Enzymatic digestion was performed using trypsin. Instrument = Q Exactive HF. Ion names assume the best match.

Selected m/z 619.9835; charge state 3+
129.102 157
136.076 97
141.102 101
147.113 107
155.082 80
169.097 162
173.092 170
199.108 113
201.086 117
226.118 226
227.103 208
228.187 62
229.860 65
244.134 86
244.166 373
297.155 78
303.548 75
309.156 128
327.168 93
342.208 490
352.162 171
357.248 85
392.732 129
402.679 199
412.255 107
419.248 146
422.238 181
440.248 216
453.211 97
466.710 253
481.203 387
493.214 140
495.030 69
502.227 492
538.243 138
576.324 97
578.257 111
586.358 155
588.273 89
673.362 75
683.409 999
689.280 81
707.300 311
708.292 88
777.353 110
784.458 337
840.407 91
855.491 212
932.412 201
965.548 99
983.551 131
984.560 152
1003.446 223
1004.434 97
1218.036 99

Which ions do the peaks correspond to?
- 147.113: y1
- 244.166: y2
- 357.248: y3
- 586.358: y6
- 683.409: y7
- 342.208: y7++
- 784.458: y8
- 392.732: y8++
- 855.491: y9
- 983.551: y11
- 576.324: y13++
- 352.162: b3
- 481.203: b4
- 578.257: b5
- 707.300: b6
- 402.679: b7++
- 932.412: b9
- 466.710: b9++
- 1003.446: b10
- 502.227: b10++
- 588.273: b12++
- 129.102: y1-H2O
- 419.248: y9-H2O++
- 965.548: y11-H2O
- 453.211: a4
- 141.102: int. PA-CO
- 155.082: int. PG
- 169.097: int. PA
- 173.092: int. AT
- 199.108: int. TP
- 226.118: int. PAG
- 227.103: int. EP
- 297.155: int. PAGA
- 327.168: int. ATPG
- 440.248: int. PGATL
- 984.560: y11 M+1

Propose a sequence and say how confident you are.
VN[Deamidated]HEPEPAGAATPGATLPK (probable, 95%)

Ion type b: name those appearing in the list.
b3, b4, b5, b6, b7, b9, b10 and b12.

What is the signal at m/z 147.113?
The peak at m/z 147.113 is the ion y1, which here means the last residue (K), charge 1+.